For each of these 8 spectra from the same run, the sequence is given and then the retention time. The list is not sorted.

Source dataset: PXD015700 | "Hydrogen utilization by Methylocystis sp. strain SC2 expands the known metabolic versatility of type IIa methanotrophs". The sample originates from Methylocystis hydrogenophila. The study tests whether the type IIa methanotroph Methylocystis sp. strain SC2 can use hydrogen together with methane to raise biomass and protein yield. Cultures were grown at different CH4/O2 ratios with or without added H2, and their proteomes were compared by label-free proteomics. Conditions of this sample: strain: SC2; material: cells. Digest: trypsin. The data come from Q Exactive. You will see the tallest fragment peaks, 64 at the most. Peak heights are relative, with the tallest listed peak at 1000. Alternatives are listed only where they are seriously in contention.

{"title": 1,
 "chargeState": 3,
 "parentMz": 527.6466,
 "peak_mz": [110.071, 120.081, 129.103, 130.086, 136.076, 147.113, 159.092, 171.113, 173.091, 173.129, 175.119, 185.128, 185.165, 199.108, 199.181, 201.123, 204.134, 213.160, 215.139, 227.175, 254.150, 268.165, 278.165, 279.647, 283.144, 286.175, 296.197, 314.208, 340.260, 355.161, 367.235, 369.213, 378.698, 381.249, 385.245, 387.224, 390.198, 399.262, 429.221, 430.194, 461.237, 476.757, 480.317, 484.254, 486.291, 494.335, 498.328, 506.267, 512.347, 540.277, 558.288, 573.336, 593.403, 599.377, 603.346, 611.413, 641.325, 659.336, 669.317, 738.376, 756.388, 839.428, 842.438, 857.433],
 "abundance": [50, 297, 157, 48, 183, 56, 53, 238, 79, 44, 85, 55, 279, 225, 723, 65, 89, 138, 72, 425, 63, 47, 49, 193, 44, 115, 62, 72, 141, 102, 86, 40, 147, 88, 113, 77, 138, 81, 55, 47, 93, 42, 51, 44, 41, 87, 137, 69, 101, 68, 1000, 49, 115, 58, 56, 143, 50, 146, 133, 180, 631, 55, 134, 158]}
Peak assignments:
- 147.113: y1
- 204.134: y2
- 390.198: y4
- 461.237: y5
- 558.288: y6
- 279.647: y6^2
- 659.336: y7
- 756.388: y8
- 378.698: y8^2
- 857.433: y9
- 429.221: y9^2
- 227.175: b2
- 340.260: b3
- 611.413: b6
- 129.103: y1-18
- 130.086: y1-17
- 540.277: y6-18
- 641.325: y7-18
- 738.376: y8-18
- 839.428: y9-18
- 476.757: y10-18^2
- 593.403: b6-18
- 199.181: a2
- 171.113: TP-28 internal
- 173.091: TA internal
- 173.129: VT-28 internal
- 185.128: AI internal
- 185.165: LV-28 internal
- 199.108: TP internal
- 201.123: VT internal
- 213.160: LV internal
- 215.139: IT internal
- 268.165: TAI-18 internal
- 286.175: TAI internal
- 296.197: LVT-18 internal
- 314.208: LVT internal
- 355.161: PAGE internal
- 385.245: LVTA internal
- 387.224: TAIT internal
Call: LILVTAITPTPAGEGK - confident, 99%
Recorded at 81.2 min

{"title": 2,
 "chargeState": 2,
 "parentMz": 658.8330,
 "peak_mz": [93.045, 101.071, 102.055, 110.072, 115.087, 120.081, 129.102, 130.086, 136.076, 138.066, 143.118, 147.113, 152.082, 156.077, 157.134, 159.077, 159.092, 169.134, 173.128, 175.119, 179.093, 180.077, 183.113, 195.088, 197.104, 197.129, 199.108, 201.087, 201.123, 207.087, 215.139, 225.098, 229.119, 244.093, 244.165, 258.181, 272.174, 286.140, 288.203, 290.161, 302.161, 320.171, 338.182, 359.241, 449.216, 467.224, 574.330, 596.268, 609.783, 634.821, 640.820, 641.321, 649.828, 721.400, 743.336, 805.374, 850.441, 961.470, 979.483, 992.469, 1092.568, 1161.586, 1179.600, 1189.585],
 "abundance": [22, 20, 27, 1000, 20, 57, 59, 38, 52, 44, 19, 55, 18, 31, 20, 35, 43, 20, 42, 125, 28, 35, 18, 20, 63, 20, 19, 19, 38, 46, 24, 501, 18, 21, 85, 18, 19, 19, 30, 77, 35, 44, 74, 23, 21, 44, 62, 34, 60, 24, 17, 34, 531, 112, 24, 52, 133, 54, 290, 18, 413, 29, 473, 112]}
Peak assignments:
- 175.119: y1
- 288.203: y2
- 359.241: y3
- 574.330: y5
- 721.400: y6
- 850.441: y7
- 979.483: y8
- 1092.568: y9
- 1179.600: y10
- 225.098: b2
- 338.182: b3
- 467.224: b4
- 596.268: b5
- 743.336: b6
- 961.470: y8-18
- 1161.586: y10-18
- 207.087: b2-18
- 320.171: b3-18
- 449.216: b4-18
- 197.104: a2
- 649.828: precursor-18^2
- 173.128: SI-28 internal
- 183.113: SI-18 internal
- 201.123: SI internal
- 101.071: Imm-Q
- 102.055: Imm-E
- 110.072: Imm-H
- 120.081: Imm-F
Call: HSIEEFSQALR - confident, 99%
Recorded at 53.8 min

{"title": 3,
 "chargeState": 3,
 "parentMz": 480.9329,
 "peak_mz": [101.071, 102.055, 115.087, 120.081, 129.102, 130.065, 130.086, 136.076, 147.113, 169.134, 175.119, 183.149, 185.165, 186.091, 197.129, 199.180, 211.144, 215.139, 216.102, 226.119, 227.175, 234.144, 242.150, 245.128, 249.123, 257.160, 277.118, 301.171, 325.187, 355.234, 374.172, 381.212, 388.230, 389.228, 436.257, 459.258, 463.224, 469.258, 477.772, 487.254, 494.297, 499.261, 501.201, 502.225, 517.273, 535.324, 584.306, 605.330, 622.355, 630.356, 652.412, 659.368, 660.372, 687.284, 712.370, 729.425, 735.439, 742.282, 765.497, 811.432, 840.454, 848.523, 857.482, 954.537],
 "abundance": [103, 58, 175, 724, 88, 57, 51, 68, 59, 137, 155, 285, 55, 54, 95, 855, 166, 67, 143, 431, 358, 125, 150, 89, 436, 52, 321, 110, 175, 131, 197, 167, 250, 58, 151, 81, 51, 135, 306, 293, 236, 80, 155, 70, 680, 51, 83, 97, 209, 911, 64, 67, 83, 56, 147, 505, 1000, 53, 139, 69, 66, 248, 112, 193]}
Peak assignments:
- 175.119: y1
- 388.230: y3
- 517.273: y4
- 630.356: y5
- 729.425: y6
- 857.482: y7
- 954.537: y8
- 477.772: y8^2
- 277.118: b2
- 374.172: b3
- 487.254: b4
- 584.306: b5
- 712.370: b6
- 811.432: b7
- 257.160: y2-17
- 499.261: y4-18
- 840.454: y7-17
- 469.258: y8-17^2
- 249.123: a2
- 459.258: a4
- 183.149: PL-28 internal
- 211.144: PL internal
- 226.119: PQ internal
- 325.187: PQV internal
- 436.257: PLPQ internal
- 535.324: PLPQV internal
- 101.071: Imm-Q
- 102.055: Imm-E
- 120.081: Imm-F
Call: FEPLPQVLENVR - confident, 99%
Probably co-isolated: LLLQIFSK, charge 2, m/z 481.31; its peaks: y1 147.113, b2 227.175, y2 234.144, y3 381.212, y4 494.297, y5 622.355, y6 735.439, y7 848.523
Recorded at 89.5 min

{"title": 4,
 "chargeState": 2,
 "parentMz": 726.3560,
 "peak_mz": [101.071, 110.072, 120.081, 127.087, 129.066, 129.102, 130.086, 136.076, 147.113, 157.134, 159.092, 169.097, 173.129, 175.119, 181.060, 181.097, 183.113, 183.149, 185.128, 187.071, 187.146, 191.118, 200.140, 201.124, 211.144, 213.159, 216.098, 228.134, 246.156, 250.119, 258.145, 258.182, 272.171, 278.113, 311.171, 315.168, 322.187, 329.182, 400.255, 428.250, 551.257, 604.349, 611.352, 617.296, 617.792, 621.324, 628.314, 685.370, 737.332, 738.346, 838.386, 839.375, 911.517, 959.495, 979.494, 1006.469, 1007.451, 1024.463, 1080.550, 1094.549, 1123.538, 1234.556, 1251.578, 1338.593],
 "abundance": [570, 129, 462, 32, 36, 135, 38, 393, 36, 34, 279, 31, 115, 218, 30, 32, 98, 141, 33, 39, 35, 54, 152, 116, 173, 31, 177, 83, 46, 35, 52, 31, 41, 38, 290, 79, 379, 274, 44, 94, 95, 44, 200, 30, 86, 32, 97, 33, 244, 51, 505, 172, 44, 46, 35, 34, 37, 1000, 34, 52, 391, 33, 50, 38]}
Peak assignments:
- 175.119: y1
- 322.187: y2
- 551.257: y4
- 737.332: y5
- 838.386: y6
- 1024.463: y7
- 1123.538: y8
- 1251.578: y9
- 201.124: b2
- 329.182: b3
- 428.250: b4
- 1234.556: y9-17
- 617.296: y9-18^2
- 617.792: y9-17^2
- 183.113: b2-18
- 311.171: b3-18
- 173.129: a2
- 400.255: a4
- 200.140: QV-28 internal
- 216.098: SQ internal
- 228.134: QV internal
- 315.168: SQV internal
- 101.071: Imm-Q
- 120.081: Imm-F
- 159.092: Imm-W
Call: LSQVWTWNDFR - confident, 99%
Recorded at 87.8 min

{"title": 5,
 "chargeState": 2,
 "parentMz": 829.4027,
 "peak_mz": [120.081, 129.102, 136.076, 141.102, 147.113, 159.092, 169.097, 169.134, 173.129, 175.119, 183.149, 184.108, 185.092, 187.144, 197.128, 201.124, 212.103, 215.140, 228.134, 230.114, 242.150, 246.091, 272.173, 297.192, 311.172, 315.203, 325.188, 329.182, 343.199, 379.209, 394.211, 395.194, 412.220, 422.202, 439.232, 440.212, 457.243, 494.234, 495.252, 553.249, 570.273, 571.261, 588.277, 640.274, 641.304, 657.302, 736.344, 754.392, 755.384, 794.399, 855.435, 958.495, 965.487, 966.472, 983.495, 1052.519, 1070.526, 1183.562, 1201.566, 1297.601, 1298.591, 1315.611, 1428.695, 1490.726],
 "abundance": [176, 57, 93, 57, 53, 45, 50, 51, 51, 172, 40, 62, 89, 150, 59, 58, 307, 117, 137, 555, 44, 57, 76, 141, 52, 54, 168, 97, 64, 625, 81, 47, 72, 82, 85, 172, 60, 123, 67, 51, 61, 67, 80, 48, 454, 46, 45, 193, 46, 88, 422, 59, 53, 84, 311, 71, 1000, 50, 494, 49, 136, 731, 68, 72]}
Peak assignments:
- 175.119: y1
- 379.209: y3
- 494.234: y4
- 641.304: y5
- 754.392: y6
- 855.435: y7
- 983.495: y8
- 1070.526: y9
- 1201.566: y10
- 1315.611: y11
- 1428.695: y12
- 230.114: b3
- 343.199: b4
- 457.243: b5
- 588.277: b6
- 965.487: y8-18
- 966.472: y8-17
- 1052.519: y9-18
- 1183.562: y10-18
- 1297.601: y11-18
- 1298.591: y11-17
- 212.103: b3-18
- 325.188: b4-18
- 439.232: b5-18
- 440.212: b5-17
- 570.273: b6-18
- 571.261: b6-17
- 657.302: b7-18
- 315.203: a4
- 187.144: TL-28 internal
- 197.128: TL-18 internal
- 215.140: TL internal
- 228.134: LN internal
- 246.091: NM internal
- 311.172: TLN-18 internal
- 329.182: TLN internal
- 120.081: Imm-F
Call: GATLNMSQTLFDGFR - confident, 99%
Recorded at 93.8 min

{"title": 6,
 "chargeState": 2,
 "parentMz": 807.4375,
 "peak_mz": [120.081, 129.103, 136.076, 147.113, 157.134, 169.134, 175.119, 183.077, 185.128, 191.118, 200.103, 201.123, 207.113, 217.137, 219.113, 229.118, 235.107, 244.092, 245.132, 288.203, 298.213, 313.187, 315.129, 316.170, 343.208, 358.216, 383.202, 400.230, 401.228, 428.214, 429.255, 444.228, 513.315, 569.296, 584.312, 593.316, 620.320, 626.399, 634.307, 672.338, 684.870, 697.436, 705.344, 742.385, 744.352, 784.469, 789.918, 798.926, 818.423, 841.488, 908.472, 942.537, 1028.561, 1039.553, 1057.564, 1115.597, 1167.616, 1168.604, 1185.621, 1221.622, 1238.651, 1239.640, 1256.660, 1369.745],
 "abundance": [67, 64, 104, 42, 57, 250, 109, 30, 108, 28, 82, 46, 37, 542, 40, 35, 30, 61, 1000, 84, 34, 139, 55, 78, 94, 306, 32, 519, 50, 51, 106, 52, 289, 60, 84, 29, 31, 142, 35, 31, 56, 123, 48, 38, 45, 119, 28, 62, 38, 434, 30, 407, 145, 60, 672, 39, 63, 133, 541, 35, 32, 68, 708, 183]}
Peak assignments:
- 175.119: y1
- 343.208: y3
- 400.230: y4
- 513.315: y5
- 626.399: y6
- 697.436: y7
- 784.469: y8
- 841.488: y9
- 942.537: y10
- 1057.564: y11
- 1185.621: y12
- 593.316: y12^2
- 1256.660: y13
- 1369.745: y14
- 245.132: b2
- 358.216: b3
- 429.255: b4
- 672.338: b6
- 383.202: y4-17
- 1039.553: y11-18
- 1167.616: y12-18
- 1168.604: y12-17
- 584.312: y12-18^2
- 1238.651: y13-18
- 1239.640: y13-17
- 620.320: y13-17^2
- 742.385: y15-17^2
- 217.137: a2
- 798.926: precursor-17^2
- 157.134: IA-28 internal
- 185.128: IA internal
- 200.103: AQ internal
- 244.092: QD internal
- 298.213: AII internal
- 313.187: IAQ internal
- 315.129: AQD internal
- 316.170: MIA internal
- 428.214: IAQD internal
- 444.228: MIAQ internal
Call: LMIAQDTGSAIIGPAR - confident, 99%
Recorded at 70.2 min

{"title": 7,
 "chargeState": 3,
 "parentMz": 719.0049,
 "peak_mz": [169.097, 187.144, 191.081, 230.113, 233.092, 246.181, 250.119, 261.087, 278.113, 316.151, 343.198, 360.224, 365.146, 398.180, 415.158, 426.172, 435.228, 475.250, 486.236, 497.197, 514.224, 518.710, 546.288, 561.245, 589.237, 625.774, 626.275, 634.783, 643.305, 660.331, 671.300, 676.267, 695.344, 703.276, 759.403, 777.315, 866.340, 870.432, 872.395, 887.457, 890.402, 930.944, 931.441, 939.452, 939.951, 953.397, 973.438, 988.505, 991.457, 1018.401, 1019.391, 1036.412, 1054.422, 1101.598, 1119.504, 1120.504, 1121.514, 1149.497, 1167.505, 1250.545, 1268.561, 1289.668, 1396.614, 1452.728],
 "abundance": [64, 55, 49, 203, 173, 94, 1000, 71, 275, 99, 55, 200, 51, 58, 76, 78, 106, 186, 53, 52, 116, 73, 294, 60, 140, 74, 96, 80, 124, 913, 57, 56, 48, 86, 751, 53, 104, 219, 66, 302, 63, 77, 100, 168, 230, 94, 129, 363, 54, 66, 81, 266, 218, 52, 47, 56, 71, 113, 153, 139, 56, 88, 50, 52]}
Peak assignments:
- 246.181: y2
- 360.224: y3
- 475.250: y4
- 546.288: y5
- 660.331: y6
- 759.403: y7
- 887.457: y8
- 988.505: y9
- 1101.598: y10
- 1289.668: y12
- 1452.728: y13
- 939.452: y17^2
- 278.113: b2
- 365.146: b3
- 703.276: b6
- 866.340: b7
- 1054.422: b9
- 1167.505: b10
- 1268.561: b11
- 634.783: b11^2
- 1396.614: b12
- 343.198: y3-17
- 643.305: y6-17
- 870.432: y8-17
- 435.228: y8-18^2
- 930.944: y17-17^2
- 261.087: b2-17
- 1036.412: b9-18
- 518.710: b9-18^2
- 1149.497: b10-18
- 1250.545: b11-18
- 625.774: b11-18^2
- 250.119: a2
- 230.113: TQ internal
- 415.158: NADN internal
- 426.172: SSNH internal
- 626.275: b11-18^2 13C
- 931.441: y17-17^2 13C
- 939.951: y17^2 13C
Call: NYSSNHYSTLTQVNADNVK - confident, 99%
Recorded at 42.8 min

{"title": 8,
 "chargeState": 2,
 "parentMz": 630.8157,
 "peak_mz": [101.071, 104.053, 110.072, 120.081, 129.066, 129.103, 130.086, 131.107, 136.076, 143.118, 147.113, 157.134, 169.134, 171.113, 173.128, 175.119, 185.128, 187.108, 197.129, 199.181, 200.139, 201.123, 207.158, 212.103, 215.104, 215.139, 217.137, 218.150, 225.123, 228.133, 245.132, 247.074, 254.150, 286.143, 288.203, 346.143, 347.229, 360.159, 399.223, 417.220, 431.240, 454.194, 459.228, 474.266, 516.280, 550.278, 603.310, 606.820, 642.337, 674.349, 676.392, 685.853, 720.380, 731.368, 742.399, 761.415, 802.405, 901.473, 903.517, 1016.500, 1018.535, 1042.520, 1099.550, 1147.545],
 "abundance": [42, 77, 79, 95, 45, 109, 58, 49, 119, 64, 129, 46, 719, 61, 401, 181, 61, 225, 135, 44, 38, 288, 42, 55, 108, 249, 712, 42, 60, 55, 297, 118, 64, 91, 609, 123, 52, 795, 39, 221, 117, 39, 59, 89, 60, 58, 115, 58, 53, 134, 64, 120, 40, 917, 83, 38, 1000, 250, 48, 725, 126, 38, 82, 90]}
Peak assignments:
- 175.119: y1
- 288.203: y2
- 474.266: y4
- 603.310: y5
- 674.349: y6
- 731.368: y7
- 802.405: y8
- 901.473: y9
- 1016.500: y10
- 1147.545: y11
- 245.132: b2
- 360.159: b3
- 459.228: b4
- 217.137: a2
- 101.071: AG-28 internal
- 129.066: AG internal
- 143.118: VA-28 internal
- 171.113: VA internal
- 187.108: DV-28 internal
- 215.104: DV internal
- 228.133: VAG internal
- 247.074: MD internal
- 346.143: MDV internal
- 104.053: Imm-M
Call: LMDVAGAEADLR - confident, 99%
Recorded at 61.3 min